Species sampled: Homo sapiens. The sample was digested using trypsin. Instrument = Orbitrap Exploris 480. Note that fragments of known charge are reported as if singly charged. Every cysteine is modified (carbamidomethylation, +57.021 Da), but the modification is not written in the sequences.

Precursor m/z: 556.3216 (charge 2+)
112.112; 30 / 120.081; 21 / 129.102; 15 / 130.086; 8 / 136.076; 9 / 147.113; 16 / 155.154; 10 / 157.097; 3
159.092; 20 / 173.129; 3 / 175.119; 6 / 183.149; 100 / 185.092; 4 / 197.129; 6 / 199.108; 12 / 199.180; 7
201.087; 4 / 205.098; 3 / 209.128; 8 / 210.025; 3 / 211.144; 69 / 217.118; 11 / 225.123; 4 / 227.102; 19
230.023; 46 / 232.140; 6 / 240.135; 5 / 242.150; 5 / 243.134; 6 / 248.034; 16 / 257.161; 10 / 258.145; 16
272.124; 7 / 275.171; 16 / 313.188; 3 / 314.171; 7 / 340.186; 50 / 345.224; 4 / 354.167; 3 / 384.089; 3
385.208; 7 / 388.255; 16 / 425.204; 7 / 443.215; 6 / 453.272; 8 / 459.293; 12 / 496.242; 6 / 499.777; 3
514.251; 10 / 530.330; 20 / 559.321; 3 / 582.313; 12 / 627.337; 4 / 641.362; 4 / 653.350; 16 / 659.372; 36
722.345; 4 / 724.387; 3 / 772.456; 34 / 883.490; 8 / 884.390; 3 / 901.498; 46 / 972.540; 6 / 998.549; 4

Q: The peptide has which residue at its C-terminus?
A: Arginine, R.

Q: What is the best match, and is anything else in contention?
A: ELPLEELLR
Posterior probability: 95%
Alternative assignments: n/a

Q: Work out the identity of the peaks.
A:
* 340.186 = b3
* 659.372 = y5
* 772.456 = y6
* 530.330 = y4
* 582.313 = b5
* 453.272 = b4
* 175.119 = y1
* 243.134 = b2
* 225.123 = b2-H2O
* 641.362 = y5-H2O

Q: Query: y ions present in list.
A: y1, y4, y5 and y6.

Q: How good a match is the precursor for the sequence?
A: The computed m/z is 556.3215; the error is therefore +0.2 ppm.